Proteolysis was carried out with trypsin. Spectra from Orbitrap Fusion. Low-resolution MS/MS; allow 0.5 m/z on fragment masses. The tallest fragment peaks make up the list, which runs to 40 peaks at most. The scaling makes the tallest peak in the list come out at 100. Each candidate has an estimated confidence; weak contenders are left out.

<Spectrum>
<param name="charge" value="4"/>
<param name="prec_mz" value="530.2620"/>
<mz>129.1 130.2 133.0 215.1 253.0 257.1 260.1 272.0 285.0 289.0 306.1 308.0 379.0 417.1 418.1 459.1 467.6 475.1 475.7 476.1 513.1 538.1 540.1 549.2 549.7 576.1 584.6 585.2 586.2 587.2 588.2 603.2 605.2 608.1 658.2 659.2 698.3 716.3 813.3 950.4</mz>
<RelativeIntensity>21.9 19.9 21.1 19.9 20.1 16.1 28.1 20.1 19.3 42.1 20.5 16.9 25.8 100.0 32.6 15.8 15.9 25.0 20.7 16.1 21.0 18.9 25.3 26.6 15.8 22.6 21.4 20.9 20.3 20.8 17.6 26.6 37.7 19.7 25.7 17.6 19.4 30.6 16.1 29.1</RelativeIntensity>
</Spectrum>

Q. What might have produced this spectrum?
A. C[+57.0215]QQLIC[+57.0215]FAFHDSHTLLK
Estimated probability: 0.99

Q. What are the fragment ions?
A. 417.1 b3, 289.0 b2, 418.1 b3 M+1, 950.4 b7 or y8, 260.1 y2, 549.2 y9++, 658.2 y11++ or b16+++, 129.1 y1-H2O, 584.6 b9++ or y10++, 133.0 a1, 513.1 b4-NH3, 475.7 y8++ or b7++, 272.0 b2-NH3, 698.3 y6, 813.3 y7